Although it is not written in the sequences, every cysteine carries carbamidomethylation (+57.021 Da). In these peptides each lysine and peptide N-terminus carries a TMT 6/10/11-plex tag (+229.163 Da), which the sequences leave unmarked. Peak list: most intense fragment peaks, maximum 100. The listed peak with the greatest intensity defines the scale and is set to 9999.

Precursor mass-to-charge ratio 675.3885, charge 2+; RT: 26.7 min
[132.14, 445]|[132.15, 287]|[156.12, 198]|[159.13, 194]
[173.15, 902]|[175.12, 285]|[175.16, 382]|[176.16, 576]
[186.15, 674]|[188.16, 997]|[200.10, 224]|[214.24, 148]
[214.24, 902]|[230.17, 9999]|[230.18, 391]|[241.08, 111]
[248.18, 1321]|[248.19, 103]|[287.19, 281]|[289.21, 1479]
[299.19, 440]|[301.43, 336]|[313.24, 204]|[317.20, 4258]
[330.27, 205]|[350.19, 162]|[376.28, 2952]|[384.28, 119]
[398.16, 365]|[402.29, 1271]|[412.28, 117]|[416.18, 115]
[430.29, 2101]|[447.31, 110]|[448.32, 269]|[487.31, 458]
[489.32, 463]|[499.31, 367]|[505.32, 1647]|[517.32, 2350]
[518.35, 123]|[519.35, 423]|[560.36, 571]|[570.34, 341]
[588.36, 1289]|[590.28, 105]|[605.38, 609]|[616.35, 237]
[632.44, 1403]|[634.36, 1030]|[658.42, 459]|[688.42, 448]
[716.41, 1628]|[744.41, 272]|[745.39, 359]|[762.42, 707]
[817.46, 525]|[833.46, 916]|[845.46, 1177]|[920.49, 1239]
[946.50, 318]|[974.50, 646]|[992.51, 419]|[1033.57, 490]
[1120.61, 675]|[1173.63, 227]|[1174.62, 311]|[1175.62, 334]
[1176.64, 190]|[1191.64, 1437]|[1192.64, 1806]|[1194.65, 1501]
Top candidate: SLSAQEEK
Match probability: 99%
Explained intensity: 66%
Backbone bonds with an ion: 7 of 7
Protein match: Spectrin alpha chain, non-erythrocytic 1 (Sptan1, P16546)
Taxon: Mus musculus
Order not shown by the fragments: none
Interpreted peaks:
- 376.28: y1
- 505.32: y2
- 634.36: y3
- 762.42: y4
- 833.46: y5
- 920.49: y6
- 1033.57: y7
- 317.20: b1
- 430.29: b2
- 517.32: b3
- 588.36: b4
- 716.41: b5
- 845.46: b6
- 974.50: b7
- 487.31: y2-H2O
- 616.35: y3-H2O
- 744.41: y4-H2O
- 745.39: y4-NH3
- 412.28: b2-H2O
- 499.31: b3-H2O
- 570.34: b4-H2O
- 289.21: a1
- 402.29: a2
- 489.32: a3
- 560.36: a4
- 688.42: a5
- 817.46: a6
- 946.50: a7
- 200.10: int(AQ)
- 416.18: int(SAQE)
- 230.17: tag ion

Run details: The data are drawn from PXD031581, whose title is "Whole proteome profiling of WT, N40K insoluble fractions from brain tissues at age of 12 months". Sample origin: Mus musculus. Peptides were produced with trypsin as the protease. Which instrument and fragmentation? Q Exactive HF and HCD.